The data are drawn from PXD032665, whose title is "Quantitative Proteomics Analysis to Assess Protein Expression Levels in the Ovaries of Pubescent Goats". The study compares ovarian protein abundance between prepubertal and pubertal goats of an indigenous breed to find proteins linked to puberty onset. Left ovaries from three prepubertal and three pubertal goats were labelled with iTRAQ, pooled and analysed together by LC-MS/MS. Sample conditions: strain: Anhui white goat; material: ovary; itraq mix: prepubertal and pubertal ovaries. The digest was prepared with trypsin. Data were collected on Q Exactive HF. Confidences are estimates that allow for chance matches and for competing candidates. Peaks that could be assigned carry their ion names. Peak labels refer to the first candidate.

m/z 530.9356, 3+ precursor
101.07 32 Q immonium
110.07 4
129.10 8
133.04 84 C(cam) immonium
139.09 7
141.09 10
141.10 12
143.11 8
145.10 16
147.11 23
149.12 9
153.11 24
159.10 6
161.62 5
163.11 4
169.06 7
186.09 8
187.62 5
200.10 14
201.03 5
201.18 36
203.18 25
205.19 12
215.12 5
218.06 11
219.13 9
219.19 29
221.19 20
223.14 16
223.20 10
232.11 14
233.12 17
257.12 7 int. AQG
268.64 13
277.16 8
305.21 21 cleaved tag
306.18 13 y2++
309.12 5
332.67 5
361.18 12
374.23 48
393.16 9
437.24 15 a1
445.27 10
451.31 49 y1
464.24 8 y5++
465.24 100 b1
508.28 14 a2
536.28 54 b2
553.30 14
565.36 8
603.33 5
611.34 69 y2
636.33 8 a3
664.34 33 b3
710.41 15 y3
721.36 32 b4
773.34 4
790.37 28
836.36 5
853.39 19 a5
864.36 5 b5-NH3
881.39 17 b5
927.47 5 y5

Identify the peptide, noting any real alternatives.
- [iTRAQ8plex]-C[Carbamidomethyl]AQGC[Carbamidomethyl]VC[Carbamidomethyl]K[iTRAQ8plex]: very high, 99%

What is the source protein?
Metallothionein (A0A8C2XWP4), residues 280 to 287; number of other genes with the same peptide: 6.

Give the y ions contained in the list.
y1, y2, y3 and y5.